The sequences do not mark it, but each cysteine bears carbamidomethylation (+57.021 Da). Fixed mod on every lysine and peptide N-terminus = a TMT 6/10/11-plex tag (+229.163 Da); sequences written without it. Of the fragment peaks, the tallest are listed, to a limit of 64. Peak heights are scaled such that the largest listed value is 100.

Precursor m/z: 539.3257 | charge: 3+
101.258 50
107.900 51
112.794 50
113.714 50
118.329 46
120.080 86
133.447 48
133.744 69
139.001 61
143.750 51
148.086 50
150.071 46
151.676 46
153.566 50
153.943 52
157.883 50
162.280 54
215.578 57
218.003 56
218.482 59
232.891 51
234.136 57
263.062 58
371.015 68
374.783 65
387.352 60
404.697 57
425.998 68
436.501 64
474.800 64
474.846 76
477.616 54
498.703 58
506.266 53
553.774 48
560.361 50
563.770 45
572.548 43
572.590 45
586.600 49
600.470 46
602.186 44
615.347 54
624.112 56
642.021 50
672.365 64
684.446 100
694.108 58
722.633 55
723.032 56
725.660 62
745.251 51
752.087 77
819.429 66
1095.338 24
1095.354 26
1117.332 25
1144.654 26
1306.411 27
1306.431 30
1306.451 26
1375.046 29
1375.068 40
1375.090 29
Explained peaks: 120.08 is imm. F; 672.37 is y6; 684.45 is b4; 819.43 is y7
Best candidate: LVIELFSDVVPR
Estimated confidence: good, 90%
Modifications: only the fixed ones
Elemental formula: C73[13C]4H127N16[15N]O20
Calculated monoisotopic mass: 1614.9548 Da
Precursor mass error: +0.3 ppm
Residues whose order the peaks leave open: L1-E4, S7-R12

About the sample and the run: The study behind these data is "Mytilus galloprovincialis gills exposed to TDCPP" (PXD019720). The sample was obtained from Mytilus galloprovincialis. Sample conditions: run type: fraction series; material: gills; mixed conditions: control, solvent control (acetone) and TDCPP 10 µg/L at 7 and 28 days; extract: high pH reversed-phase peptide fraction; fraction: fraction 7. Cleavage enzyme: trypsin. The mass spectrometer used for acquisition was LTQ Orbitrap Elite.